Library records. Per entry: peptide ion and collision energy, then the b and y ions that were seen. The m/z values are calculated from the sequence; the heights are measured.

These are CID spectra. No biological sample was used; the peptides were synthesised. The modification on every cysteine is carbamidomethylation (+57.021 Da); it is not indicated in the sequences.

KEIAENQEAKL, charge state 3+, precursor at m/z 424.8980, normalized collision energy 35
132.102[6%] y1 / 166.121[1%] y3^2+ / 186.118[1%] b3^2+ / 221.637[4%] b4^2+
230.642[1%] y4^2+ / 258.145[2%] b2 / 260.197[11%] y2 / 286.158[8%] b5^2+
294.671[8%] y5^2+ / 331.234[41%] y3 / 343.179[25%] b6^2+ / 351.693[37%] y6^2+
371.229[20%] b3 / 407.209[42%] b7^2+ / 416.214[4%] y7^2+ / 442.266[21%] b4
451.733[6%] y8^2+ / 460.277[45%] y4 / 471.730[20%] b8^2+ / 507.249[7%] b9^2+
508.275[2%] y9^2+ / 571.296[100%] b10^2+ / 571.309[100%] b5 / 588.335[10%] y5
685.352[9%] b6 / 702.378[5%] y6 / 813.410[2%] b7 / 831.421[1%] y7
902.458[1%] y8 / 942.453[1%] b8 / 1013.490[5%] b9 / 1015.542[1%] y9

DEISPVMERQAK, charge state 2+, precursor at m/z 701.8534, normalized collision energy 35
218.150[2%] y2 / 245.077[17%] b2 / 346.208[2%] y3 / 358.161[9%] b3
381.700[2%] y6^2+ / 431.234[3%] y7^2+ / 445.193[10%] b4 / 479.761[63%] y8^2+
502.310[21%] y4 / 523.277[75%] y9^2+ / 529.253[1%] b9^2+ / 542.246[2%] b5
579.819[58%] y10^2+ / 593.282[1%] b10^2+ / 628.801[3%] b11^2+ / 631.352[15%] y5
641.314[3%] b6 / 644.340[80%] y11^2+ / 762.393[31%] y6 / 772.355[2%] b7
861.461[10%] y7 / 901.397[5%] b8 / 958.514[100%] y8 / 1045.546[47%] y9
1057.498[4%] b9 / 1158.630[5%] y10 / 1185.557[5%] b10 / 1256.594[14%] b11
1287.673[1%] y11

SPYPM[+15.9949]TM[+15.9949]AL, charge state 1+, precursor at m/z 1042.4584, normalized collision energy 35
348.155[1%] b3 / 350.174[1%] y3 / 445.208[1%] b4 / 451.222[4%] y4
592.244[6%] b5 / 598.258[1%] y5 / 693.291[3%] b6 / 695.310[100%] y6
840.327[7%] b7 / 858.374[29%] y7 / 911.364[15%] b8 / 955.426[3%] y8

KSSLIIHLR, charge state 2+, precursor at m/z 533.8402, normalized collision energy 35
175.119[18%] y1 / 216.134[7%] b2 / 265.171[1%] b5^2+ / 288.203[17%] y2
303.166[3%] b3 / 326.219[6%] y5^2+ / 382.761[12%] y6^2+ / 390.242[4%] b7^2+
416.250[11%] b4 / 425.262[51%] y3 / 426.277[18%] y7^2+ / 469.793[73%] y8^2+
529.334[1%] b5 / 538.346[34%] y4 / 642.419[17%] b6 / 651.430[57%] y5
764.514[23%] y6 / 779.477[11%] b7 / 851.546[56%] y7 / 892.561[19%] b8
938.578[100%] y8

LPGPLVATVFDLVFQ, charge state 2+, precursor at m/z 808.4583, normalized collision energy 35
268.166[1%] b3 / 294.145[34%] y2 / 365.218[1%] b4 / 393.213[3%] y3
478.302[1%] b5 / 506.297[1%] y4 / 577.371[5%] b6 / 621.324[4%] y5
648.408[5%] b7 / 749.456[3%] b8 / 768.393[11%] y6 / 848.524[13%] b9
867.461[2%] y7 / 968.509[2%] y8 / 995.592[9%] b10 / 1039.546[3%] y9
1110.619[12%] b11 / 1138.614[1%] y10 / 1223.703[21%] b12 / 1251.698[1%] y11
1322.772[100%] b13 / 1405.773[1%] y13 / 1469.840[18%] b14 / 1502.825[1%] y14